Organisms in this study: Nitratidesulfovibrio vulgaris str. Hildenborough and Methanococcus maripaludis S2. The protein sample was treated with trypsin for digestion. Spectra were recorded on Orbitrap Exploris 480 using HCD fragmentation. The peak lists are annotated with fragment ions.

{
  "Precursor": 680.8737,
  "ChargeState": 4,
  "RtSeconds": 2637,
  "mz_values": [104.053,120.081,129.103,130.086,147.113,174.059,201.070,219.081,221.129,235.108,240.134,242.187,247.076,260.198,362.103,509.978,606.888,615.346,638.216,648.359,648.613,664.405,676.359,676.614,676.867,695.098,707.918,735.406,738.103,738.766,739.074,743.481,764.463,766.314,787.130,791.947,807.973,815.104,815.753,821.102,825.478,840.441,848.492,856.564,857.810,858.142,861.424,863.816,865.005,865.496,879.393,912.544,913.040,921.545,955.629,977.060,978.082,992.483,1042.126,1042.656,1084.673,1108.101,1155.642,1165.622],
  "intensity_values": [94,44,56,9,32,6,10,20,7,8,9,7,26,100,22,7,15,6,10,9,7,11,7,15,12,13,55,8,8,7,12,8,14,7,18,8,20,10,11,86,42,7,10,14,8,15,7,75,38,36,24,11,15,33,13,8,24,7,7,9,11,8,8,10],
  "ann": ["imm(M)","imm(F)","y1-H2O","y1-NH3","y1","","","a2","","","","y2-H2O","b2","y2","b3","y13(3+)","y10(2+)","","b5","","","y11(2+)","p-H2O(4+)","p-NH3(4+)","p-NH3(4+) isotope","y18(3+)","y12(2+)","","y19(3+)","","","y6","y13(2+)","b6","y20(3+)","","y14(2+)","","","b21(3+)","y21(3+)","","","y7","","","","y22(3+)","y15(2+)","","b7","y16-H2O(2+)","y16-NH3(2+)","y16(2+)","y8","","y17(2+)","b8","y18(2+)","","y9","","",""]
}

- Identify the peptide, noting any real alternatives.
  1) MDDFEKIINSLSDKEVILRVDLK, probability 0.99

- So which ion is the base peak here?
  Ion: y2. m/z: 260.198. Corresponds to the last 2 residues (LK), charge 1+.